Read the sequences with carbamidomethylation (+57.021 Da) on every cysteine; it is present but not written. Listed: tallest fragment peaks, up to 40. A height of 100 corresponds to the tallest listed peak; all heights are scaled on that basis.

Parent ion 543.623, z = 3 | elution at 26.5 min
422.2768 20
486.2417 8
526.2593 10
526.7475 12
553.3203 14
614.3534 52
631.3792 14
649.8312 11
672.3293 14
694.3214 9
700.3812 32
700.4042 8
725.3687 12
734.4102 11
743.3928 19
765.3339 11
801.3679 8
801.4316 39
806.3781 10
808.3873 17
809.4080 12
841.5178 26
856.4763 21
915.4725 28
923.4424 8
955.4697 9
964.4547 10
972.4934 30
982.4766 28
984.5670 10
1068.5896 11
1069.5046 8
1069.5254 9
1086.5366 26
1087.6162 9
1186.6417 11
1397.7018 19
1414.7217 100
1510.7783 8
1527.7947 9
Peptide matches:
* TINDNSKIEPEIQK (probable, 90%)
Chemical formula: C69H117N19O26; Calculated monoisotopic mass: 1627.8417 Da; Matched intensity: 35%; Order taken from the database: N3-S6, P10-K14
Annotation: 1414.7217 (y12+); 614.3534 (y5+); 856.4763 (y7+); 1397.7018 (y12-NH3+); 743.3928 (y6+); 725.3687 (y6-H2O+); 984.5670 (y8+); 1527.7947 (y13+); 1510.7783 (y13-NH3+)
Likely also present: NGNTFMFKK, 2+, precursor 543.77. Ions: 422.2768 (y3+); 553.3203 (y4+); 700.3812 (y5+); 801.4316 (y6+); 915.4725 (y7+); 972.4934 (y8+)

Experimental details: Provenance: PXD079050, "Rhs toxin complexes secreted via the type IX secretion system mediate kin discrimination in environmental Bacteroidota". Source organism: Chryseobacterium nematophagum. Recorded for this sample: material: culture supernatant (secreted proteins); genotype: wild type; time: overnight culture; extract: TCA precipitation. The digestion used trypsin. Instrument used: timsTOF HT.